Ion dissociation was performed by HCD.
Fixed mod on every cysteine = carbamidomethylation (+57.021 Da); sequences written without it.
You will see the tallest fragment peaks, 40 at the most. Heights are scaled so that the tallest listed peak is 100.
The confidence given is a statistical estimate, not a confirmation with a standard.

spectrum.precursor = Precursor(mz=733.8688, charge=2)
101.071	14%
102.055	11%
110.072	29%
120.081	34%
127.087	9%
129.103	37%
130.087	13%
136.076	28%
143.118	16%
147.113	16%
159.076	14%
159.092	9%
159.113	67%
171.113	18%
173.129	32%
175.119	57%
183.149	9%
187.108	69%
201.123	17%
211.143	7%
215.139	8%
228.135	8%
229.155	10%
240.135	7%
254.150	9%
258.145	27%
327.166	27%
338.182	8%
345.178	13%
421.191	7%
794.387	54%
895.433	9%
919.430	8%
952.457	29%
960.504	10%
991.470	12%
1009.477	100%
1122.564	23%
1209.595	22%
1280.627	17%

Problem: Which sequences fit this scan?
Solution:
1. SVASLGGTPLYMDR [secure, 99%]

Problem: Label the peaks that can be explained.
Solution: [(136.076, "immonium Y"), (143.118, "VA-CO internal"), (159.076, "AS internal"), (159.113, "a2"), (171.113, "VA internal"), (173.129, "SL-CO internal"), (175.119, "y1"), (183.149, "PL-CO internal"), (187.108, "b2"), (201.123, "SL internal"), (211.143, "PL internal"), (228.135, "LGG internal"), (240.135, "b3-H2O"), (258.145, "b3"), (327.166, "b4-H2O"), (345.178, "b4"), (421.191, "y3"), (794.387, "y6"), (895.433, "y7"), (952.457, "y8"), (991.470, "y9-H2O"), (1009.477, "y9"), (1122.564, "y10"), (1209.595, "y11"), (1280.627, "y12")]

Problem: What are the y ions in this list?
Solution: y1, y3, y6, y7, y8, y9, y10, y11 and y12.

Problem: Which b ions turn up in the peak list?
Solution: b2, b3 and b4.